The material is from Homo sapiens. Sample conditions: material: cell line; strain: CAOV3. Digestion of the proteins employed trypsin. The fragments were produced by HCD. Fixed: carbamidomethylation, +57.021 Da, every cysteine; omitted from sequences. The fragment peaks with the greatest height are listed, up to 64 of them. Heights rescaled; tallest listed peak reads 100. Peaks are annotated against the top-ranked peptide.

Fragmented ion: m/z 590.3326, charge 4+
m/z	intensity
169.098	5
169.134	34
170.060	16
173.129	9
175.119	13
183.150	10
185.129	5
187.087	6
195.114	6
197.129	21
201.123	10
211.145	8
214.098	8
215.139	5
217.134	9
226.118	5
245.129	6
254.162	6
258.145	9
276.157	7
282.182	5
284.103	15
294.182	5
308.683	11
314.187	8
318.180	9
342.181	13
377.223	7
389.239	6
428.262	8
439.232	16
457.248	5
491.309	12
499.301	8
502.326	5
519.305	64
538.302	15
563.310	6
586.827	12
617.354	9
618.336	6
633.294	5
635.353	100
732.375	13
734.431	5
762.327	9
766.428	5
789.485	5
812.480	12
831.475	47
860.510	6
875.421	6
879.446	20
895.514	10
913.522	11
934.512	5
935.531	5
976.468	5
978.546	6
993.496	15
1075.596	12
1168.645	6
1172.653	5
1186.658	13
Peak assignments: {"635.353": "y5", "519.305": "b5", "831.475": "y7", "169.134": "internal-PV-CO", "197.129": "internal-PV", "439.232": "y3", "538.302": "y4", "1186.658": "b12", "342.181": "internal-PPF", "175.119": "y1", "812.480": "b8", "586.827": "y10²⁺", "491.309": "a5", "1075.596": "y9", "308.683": "b6²⁺", "913.522": "b9", "895.514": "b9-H2O", "201.123": "internal-VT", "173.129": "internal-VT-CO", "318.180": "y5²⁺", "217.134": "internal-PF-CO", "254.162": "b2", "245.129": "internal-PF", "195.114": "internal-PP", "978.546": "y8", "1168.645": "b12-H2O", "169.098": "internal-PA", "294.182": "internal-PPV", "1172.653": "y10"}
Suggested sequence: RPPPAPPVTVSSPPFPVPVYTR
Reliability: 99%
Mods: none
Chemical formula: C112H172N28O28
Theoretical neutral mass: 2357.2896 Da
Precursor mass error: +5.0 ppm
Cleavages seen: 13 of 21
Protein's organism: Homo sapiens
Precursor neutral mass: 2357.301 Da